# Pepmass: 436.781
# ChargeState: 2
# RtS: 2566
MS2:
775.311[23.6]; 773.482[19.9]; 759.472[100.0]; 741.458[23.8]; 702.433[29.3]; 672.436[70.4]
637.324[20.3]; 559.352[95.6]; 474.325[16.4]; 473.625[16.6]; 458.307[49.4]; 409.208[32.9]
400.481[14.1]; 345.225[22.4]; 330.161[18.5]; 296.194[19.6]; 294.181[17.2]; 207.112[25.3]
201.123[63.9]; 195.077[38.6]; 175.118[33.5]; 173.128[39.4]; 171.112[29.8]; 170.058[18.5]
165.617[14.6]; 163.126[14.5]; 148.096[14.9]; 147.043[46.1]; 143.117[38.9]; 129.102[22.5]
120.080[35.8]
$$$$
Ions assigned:
175.118 y1
345.225 y3
458.307 y4
559.352 y5
672.436 y6
759.472 y7
201.123 b2
741.458 y7-H2O
296.194 b3-H2O
173.128 a2
143.117 internal IG-CO
171.112 internal IG
Likeliest peptide: ISLTIIGR
Posterior probability: 0.99
Chemical formula: C39H73N11O11
Cleavages seen: 6 of 7
Taxon: Caenorhabditis elegans
Precursor neutral mass: 871.547 Da
Order not fixed by the main ion series: I6-G7

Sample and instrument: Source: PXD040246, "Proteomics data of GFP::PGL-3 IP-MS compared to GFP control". Derived from Caenorhabditis elegans. Sample conditions: material: embryos; treatment: heat stress (26 °C); extract: GFP-Trap immunoprecipitation. The sample was digested using trypsin. These are HCD spectra acquired on Orbitrap Exploris 480.